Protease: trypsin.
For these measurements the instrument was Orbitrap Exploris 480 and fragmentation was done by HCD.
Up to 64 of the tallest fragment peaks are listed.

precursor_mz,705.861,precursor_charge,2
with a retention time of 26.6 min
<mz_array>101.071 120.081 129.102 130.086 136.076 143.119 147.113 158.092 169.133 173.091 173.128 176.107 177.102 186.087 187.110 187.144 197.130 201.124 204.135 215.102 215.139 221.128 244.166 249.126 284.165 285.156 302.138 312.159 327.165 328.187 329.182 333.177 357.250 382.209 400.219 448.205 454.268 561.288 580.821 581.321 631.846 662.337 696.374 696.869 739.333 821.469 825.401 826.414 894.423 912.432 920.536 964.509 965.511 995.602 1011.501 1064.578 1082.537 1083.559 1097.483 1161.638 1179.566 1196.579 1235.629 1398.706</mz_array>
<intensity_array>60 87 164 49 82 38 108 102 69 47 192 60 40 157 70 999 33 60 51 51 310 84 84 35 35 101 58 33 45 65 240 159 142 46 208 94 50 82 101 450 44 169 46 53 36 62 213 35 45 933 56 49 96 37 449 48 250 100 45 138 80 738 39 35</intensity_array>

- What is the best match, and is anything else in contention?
  * TINAVSYTLDGEK - 0.99

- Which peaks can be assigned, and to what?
  y1 (147.113); y3 (333.177); y4 (448.205); y5 (561.288); y6 (662.337); y7 (825.401); y8 (912.432); y9 (1011.501); y10 (1082.537); y11 (1196.579); b2 (215.139); b3 (329.182); b4 (400.219); y1-H2O (129.102); y1-NH3 (130.086); y8-H2O (894.423); b2-H2O (197.130); b3-NH3 (312.159); b4-H2O (382.209); a2 (187.144); internal NA-CO (158.092); internal NA (186.087); internal VS (187.110); internal NAV (285.156); Imm-Y (136.076)